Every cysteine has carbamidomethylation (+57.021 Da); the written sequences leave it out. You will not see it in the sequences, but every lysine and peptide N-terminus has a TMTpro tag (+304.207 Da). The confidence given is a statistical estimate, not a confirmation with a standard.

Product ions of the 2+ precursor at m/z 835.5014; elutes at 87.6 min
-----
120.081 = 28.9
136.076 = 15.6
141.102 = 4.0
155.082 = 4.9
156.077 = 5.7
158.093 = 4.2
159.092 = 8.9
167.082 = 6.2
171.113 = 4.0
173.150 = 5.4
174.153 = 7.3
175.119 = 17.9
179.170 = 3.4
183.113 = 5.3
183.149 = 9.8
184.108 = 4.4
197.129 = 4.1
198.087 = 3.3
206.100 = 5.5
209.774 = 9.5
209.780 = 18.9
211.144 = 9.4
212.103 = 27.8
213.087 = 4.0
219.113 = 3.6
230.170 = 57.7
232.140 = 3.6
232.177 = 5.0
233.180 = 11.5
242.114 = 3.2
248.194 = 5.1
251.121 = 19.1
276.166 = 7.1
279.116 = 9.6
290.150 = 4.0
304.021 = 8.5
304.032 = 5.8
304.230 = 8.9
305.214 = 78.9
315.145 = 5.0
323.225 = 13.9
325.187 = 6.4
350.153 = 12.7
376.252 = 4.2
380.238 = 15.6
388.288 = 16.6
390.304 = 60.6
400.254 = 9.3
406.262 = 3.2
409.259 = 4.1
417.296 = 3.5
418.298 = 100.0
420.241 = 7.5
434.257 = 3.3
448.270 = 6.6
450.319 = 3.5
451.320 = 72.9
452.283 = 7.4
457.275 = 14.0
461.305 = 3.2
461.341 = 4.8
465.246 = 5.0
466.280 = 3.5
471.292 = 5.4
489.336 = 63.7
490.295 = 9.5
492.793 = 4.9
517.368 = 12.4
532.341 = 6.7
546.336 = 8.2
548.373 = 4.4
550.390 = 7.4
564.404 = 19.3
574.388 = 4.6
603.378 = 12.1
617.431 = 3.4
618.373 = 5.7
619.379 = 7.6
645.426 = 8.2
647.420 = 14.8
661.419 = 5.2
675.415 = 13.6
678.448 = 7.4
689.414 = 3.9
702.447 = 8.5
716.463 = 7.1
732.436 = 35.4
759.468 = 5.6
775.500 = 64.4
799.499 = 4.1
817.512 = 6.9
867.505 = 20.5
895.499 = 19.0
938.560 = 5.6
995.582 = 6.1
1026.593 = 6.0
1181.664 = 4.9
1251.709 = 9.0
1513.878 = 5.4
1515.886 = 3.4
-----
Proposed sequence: IAWGYPNLK (0.99)
PTMs: only the fixed ones; Elemental formula: C68[13C]14H126N14[15N]4O18; Calculated monoisotopic mass: 1668.9849 Da; Error: +2.0 ppm; Intensity explained: 52%; Cleavages seen: 8 of 8; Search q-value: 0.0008; Precursor neutral mass: 1668.988 Da; Residues whose order the peaks leave open: none
Fragment annotation: y1 at 451.320; y2 at 564.404; y3 at 678.448; y4 at 775.500; y5 at 938.560; y6 at 995.582; y7 at 1181.664; b1 at 418.298; b2 at 489.336; b3 at 675.415; b4 at 732.436; b5 at 895.499; y3-NH3 at 661.419; a1 at 390.304; a2 at 461.341; a3 at 647.420; a5 at 867.505; int. PN-CO at 184.108; int. PN at 212.103; int. AWG at 315.145; int. PNL at 325.187; immonium Y at 136.076; immonium W at 159.092; intact tag at 305.214

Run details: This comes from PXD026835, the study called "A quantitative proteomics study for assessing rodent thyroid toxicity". Source species: Rattus norvegicus. Sample details: strain: Wistar (RjHan:WI), male; material: liver; fraction: 1. Cleaved with trypsin. Note that the data were acquired on Q Exactive HF with HCD fragmentation.